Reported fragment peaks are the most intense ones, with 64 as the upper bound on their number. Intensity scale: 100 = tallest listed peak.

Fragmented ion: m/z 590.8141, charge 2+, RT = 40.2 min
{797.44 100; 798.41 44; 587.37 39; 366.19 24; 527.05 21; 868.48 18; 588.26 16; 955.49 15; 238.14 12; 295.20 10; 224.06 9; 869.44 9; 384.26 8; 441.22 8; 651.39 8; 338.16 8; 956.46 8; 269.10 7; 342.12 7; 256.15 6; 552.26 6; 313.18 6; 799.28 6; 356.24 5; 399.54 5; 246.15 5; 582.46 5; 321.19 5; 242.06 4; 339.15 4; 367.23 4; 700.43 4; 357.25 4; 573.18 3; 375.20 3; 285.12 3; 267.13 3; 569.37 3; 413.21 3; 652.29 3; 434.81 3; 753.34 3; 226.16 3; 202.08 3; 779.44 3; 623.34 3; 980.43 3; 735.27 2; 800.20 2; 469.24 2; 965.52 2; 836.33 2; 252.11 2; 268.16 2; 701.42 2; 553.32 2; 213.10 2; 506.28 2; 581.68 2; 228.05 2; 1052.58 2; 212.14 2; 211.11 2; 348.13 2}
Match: AGPSAPLPDEVK
Reliability: very strong
Mods: none
Formula: C52H85N13O18
Share of listed intensity explained: 68%
Neutral mass: 1179.614 Da
Fragment matches:
246.15,y_2
375.20,y_3
587.37,y_5
700.43,y_6
797.44,y_7
868.48,y_8
434.81,y_8++
955.49,y_9
1052.58,y_10
527.05,y_10++
226.16,b_3
313.18,b_4
384.26,b_5
569.37,y_5-H2O
779.44,y_7-H2O
295.20,b_4-H2O
366.19,b_5-H2O
285.12,a_4
356.24,a_5
588.26,y_5 iso1
701.42,y_6 iso1
798.41,y_7 iso1
869.44,y_8 iso1
956.46,y_9 iso1

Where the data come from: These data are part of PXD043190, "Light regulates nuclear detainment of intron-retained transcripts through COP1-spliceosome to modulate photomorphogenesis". Taxonomy: Arabidopsis thaliana. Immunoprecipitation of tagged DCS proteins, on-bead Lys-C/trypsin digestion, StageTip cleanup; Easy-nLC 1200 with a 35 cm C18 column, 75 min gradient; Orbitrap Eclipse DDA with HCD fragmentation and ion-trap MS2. Experimental condition: genotype: DCS6 overexpression (YFP tag); treatment: immunoprecipitation bait DCS6 (YFP tag). The digest was prepared with trypsin. Fragmentation mode: HCD. The fragment scans are low resolution (about ±0.5 m/z).